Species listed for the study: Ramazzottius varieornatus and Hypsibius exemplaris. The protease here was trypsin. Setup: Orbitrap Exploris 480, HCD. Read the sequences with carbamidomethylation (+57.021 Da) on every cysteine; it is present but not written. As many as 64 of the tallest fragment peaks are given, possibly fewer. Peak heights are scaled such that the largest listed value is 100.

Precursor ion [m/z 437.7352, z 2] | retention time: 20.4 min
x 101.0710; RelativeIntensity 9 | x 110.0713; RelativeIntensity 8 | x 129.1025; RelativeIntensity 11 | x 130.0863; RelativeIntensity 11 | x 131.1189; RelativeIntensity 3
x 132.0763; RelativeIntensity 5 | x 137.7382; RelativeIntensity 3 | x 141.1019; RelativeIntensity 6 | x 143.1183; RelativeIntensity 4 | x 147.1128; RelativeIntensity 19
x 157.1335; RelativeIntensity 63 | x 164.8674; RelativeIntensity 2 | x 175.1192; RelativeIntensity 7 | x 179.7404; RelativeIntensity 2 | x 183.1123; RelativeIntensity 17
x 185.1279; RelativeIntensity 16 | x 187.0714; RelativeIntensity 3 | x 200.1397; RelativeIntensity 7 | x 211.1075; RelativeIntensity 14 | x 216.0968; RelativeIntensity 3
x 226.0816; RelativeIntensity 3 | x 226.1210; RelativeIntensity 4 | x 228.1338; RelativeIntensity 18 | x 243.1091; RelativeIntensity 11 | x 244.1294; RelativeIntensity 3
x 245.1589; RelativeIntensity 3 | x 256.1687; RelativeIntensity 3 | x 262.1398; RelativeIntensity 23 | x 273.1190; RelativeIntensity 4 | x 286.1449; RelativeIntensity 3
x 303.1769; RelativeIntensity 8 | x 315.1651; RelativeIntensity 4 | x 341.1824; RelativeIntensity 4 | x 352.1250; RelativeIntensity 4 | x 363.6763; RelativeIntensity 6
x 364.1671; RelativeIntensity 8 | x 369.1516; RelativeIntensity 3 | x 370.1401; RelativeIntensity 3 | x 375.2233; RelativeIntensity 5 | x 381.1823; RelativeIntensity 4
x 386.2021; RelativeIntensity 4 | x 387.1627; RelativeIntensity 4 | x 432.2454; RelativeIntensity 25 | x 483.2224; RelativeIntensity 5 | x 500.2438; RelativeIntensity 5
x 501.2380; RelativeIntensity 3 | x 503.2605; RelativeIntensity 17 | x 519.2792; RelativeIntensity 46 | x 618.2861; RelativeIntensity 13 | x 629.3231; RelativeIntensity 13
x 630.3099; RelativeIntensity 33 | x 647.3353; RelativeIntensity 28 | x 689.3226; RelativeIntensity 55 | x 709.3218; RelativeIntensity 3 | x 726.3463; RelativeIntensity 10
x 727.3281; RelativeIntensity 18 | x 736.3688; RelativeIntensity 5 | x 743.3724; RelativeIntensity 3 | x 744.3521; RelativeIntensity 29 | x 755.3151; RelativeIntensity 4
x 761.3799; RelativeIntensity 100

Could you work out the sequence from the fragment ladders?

For the precursor at m/z 437.7352 in charge state 2+, the neutral mass is 873.456 Da.

The y ions, taken from the C-terminus, build up from water plus a proton (19.018):
y1 147.1128: +128.0950 = K
y2 262.1398: +115.0270 = D
y3 375.2233: +113.0835 = L/I
y4 432.2454: +57.0221 = G
y5 519.2792: +87.0338 = S
y6 647.3353: +128.0561 = Q
y7 761.3799: +114.0446 = N
Last y -> MH+ (whole peptide): 113.08 = L/I

b fragments, read from the N-terminus, starting with one proton (1.007):
b2 228.1338: +227.1265 = maybe A + R, or L/I + N, or Q + V; order not shown
b? 500.2438: +272.1100 = a stretch that the mass alone does not identify
Delta mass, final b ion to full peptide (MH+ minus water): 356.21 = a stretch that the mass alone does not identify

Match = INQSGIDK, mass (calc.) = 873.456 Da. These steps cannot tell L from I.

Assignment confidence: 0.99
Peak identities:
Q immonium	101.0710
y1-H2O+	129.1025
y1-NH3+	130.0863
y1+	147.1128
a2+	200.1397
b2-NH3+	211.1075
internal QS	216.0968
b2+	228.1338
internal NQ	243.1091
y2-H2O+	244.1294
y2+	262.1398
internal QSG	273.1190
y6-H2O++	315.1651
y3+	375.2233
internal QSGI	386.2021
internal NQSG	387.1627
y4+	432.2454
b5-NH3+	483.2224
b5+	500.2438
y5+	519.2792
y6-H2O+	629.3231
y6-NH3+	630.3099
y6+	647.3353
y7-H2O+	743.3724
y7-NH3+	744.3521
y7+	761.3799